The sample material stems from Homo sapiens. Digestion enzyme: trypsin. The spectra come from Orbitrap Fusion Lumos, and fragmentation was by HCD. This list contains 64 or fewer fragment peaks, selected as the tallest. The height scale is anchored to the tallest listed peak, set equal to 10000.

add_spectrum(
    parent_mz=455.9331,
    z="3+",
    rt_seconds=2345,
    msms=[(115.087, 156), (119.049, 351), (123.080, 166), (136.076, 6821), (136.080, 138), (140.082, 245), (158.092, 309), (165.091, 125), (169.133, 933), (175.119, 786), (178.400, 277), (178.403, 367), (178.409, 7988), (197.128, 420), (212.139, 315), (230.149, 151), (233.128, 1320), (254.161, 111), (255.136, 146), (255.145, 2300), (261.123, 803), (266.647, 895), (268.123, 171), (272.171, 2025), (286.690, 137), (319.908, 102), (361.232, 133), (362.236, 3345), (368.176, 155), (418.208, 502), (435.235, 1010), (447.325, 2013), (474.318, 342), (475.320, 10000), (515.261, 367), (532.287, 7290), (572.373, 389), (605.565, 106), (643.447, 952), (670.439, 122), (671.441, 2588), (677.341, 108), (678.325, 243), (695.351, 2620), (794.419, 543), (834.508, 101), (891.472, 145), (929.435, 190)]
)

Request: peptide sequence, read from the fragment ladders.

The precursor has m/z 455.9331 and charge 3+, which gives a neutral mass of 1364.777 Da.

Reading from the C-terminal end, the y series starts at water plus a proton (19.018):
y1 175.119: +156.101 = R
y2 272.171: +97.052 = P
y3 435.235: +163.064 = Y
y4 532.287: +97.052 = P
y5 695.351: +163.064 = Y
y6 794.419: +99.068 = V
y7 891.472: +97.053 = P
Subtracting the last y ion from MH+: 474.31 = a gap (could be A + V, or G + L/I, after taking off the terminal +304.21, in either order)

b series, reading in from the N-terminus, initial value a proton (1.007):
b1 362.236: +361.229 = G with the terminal +304.21
b2 475.320: +113.084 = L/I
b3 572.373: +97.053 = P
b4 671.441: +99.068 = V
b5 834.508: +163.067 = Y

The spectrum is assigned to [TMTpro]-GIPVYPYPR, calculated mass 1364.778 Da. The ladders do not distinguish L from I.

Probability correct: 0.99
Annotation:
475.32	b2
532.29	y4
136.08	Y immonium
362.24	b1
695.35	y5
671.44	b4
255.15	y2-NH3
272.17	y2
447.33	a2
233.13	int YP-CO
435.24	y3
643.45	a4
169.13	int PV-CO
266.65	y4++
261.12	int YP
175.12	y1
794.42	y6
418.21	y3-NH3
197.13	int PV
572.37	b3
515.26	y4-NH3
158.09	y1-NH3
678.33	y5-NH3
891.47	y7
254.16	y2-H2O
834.51	b5